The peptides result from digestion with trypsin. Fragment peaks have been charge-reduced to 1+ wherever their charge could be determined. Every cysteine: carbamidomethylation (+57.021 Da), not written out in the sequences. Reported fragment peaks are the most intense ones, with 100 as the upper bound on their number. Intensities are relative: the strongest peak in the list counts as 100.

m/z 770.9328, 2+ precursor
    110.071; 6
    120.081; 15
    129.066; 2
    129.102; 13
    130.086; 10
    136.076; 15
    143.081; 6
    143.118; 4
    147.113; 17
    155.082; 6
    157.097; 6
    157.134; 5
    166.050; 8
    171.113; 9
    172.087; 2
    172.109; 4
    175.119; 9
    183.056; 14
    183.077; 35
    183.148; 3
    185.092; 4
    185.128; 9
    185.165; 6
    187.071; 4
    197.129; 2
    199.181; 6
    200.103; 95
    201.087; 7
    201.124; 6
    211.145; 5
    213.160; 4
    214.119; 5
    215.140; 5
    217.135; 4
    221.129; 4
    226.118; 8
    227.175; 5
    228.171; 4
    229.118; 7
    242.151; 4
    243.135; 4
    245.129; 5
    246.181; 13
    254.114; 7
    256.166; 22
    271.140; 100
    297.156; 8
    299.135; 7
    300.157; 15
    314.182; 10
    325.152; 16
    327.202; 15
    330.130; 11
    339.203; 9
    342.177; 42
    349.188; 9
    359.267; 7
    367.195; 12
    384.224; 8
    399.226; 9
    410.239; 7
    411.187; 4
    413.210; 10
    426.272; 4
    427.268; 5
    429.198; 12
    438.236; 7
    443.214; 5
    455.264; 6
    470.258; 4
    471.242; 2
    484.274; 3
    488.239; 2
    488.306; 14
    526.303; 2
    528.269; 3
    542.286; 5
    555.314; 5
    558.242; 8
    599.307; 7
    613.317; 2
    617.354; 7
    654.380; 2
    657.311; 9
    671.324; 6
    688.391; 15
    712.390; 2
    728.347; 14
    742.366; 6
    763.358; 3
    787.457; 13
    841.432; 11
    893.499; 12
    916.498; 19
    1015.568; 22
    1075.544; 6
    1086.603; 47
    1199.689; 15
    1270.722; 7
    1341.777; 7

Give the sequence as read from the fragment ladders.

The precursor m/z of 770.9328 at charge 2+ translates to a neutral mass of 1539.851 Da.

The y ladder begins at 19.018 (water plus a proton) and is read from the C-terminus:
y1 147.113: +128.095 = K
y2 246.181: +99.068 = V
y3 359.267: +113.086 = L/I
y4 488.306: +129.039 = E
y5 617.354: +129.048 = E
y6 688.391: +71.037 = A
y7 787.457: +99.066 = V
y8 916.498: +129.041 = E
y9 1015.568: +99.070 = V
y10 1086.603: +71.035 = A
y11 1199.689: +113.086 = L/I
y12 1270.722: +71.033 = A
y13 1341.777: +71.055 = A
From the end of the y ladder to the whole peptide (MH+): 199.08 = possibly A + Q

The b-ion series, read from the N-terminus, with a start of 1.007 (one proton):
b2 200.103: +199.096 = possibly A + Q
b3 271.140: +71.037 = A
b4 342.177: +71.037 = A
b5 455.264: +113.087 = L/I
b6 526.303: +71.039 = A

Sequence with mass gaps: [199.096 Da]AALAVEVAEELVK. Leu and Ile weigh the same, so both are written L.

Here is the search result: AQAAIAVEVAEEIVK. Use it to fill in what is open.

AQ weighs 199.096, for the gap of 199.096.
Peptide mass: 1539.851 Da (calculated).

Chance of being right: 99%
Ion assignments: y1-18 = 129.102, y1-17 = 130.086, internal AA = 143.081, internal AV-28 = 143.118, y1 = 147.113, internal AI-28 = 157.134, internal AV = 171.113, a2 = 172.109, b2-17 = 183.077, internal AI = 185.128, internal IV-28 = 185.165, b2 = 200.103, internal AE = 201.087, internal VE-28 = 201.124, internal IV = 213.160, internal EI-28 = 215.140, y2-18 = 228.171, internal VE = 229.118, internal EI = 243.135, y2 = 246.181, b3-17 = 254.114, internal AAI = 256.166, b3 = 271.140, internal AVE = 300.157, a4 = 314.182, b4-17 = 325.152, internal AAIA = 327.202, internal AEE = 330.130, b4 = 342.177, y3 = 359.267, internal QAAI = 384.224, internal AVEV = 399.226, a5 = 427.268, internal EVAE = 429.198, b5-17 = 438.236, internal AEEI = 443.214, b5 = 455.264, internal EEIV = 471.242, y4 = 488.306, b6 = 526.303, y5 = 617.354, y6 = 688.391, y7 = 787.457, y8 = 916.498, y9 = 1015.568, y10 = 1086.603, y11 = 1199.689, y12 = 1270.722, y13 = 1341.777